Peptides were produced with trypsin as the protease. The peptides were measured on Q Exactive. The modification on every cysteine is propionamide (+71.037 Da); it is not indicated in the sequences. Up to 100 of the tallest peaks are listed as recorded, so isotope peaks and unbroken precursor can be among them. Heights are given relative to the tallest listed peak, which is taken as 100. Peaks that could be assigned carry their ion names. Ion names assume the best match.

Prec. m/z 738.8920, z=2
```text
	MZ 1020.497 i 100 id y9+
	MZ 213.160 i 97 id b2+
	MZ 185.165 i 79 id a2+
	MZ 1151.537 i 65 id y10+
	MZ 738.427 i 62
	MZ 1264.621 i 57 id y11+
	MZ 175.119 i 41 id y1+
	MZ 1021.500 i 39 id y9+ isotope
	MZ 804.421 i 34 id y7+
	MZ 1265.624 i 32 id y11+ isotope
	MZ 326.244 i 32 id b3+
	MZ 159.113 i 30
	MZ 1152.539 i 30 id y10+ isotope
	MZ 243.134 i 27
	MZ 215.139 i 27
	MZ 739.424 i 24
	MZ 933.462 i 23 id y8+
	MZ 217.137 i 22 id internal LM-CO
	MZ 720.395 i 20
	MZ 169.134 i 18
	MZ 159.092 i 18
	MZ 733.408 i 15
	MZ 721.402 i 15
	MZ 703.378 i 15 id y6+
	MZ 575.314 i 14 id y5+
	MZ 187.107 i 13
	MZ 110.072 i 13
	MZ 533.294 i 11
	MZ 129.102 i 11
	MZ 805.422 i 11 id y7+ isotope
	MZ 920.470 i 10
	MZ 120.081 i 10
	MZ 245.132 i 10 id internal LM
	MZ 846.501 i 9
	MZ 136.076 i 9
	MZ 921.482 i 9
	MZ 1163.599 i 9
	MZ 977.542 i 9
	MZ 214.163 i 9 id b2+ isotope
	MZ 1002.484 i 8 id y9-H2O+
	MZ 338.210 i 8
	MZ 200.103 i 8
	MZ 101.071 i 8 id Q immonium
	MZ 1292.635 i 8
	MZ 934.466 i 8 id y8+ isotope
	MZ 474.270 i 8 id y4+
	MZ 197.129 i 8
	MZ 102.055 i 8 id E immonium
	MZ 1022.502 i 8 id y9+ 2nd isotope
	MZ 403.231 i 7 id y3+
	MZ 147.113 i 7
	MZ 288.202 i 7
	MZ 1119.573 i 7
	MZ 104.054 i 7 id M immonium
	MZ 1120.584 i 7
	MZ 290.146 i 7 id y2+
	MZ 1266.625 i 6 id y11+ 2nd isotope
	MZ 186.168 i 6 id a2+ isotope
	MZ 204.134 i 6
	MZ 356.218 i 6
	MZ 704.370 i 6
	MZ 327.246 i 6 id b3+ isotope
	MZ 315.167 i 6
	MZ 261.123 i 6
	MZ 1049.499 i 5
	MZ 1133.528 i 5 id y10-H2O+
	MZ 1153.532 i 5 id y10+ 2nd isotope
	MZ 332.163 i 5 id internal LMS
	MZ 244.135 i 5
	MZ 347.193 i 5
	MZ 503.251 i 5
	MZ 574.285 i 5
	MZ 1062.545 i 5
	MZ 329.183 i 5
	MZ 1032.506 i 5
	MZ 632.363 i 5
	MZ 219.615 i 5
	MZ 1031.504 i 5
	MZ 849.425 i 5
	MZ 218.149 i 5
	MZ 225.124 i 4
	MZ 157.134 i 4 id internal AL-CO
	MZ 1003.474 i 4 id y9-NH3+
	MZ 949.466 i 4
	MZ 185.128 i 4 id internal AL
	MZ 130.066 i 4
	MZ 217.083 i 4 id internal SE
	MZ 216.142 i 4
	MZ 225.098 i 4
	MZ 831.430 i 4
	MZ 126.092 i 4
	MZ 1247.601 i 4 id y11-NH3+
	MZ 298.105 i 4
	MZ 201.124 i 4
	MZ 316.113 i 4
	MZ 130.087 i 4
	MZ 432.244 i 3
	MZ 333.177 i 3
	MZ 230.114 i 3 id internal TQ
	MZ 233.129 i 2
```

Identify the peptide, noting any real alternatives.
LVLMSETQTALDR (prob. 0.99)
Probably co-isolated: ELLAQAEPYIEAK (2+, m/z 737.90): 147.113 [y1+]; 218.149 [y2+]; 243.134 [b2+]; 347.193 [y3+]; 356.218 [b3+]; 720.395 [y6+]; 920.470 [y8+]; 1119.573 [y10+]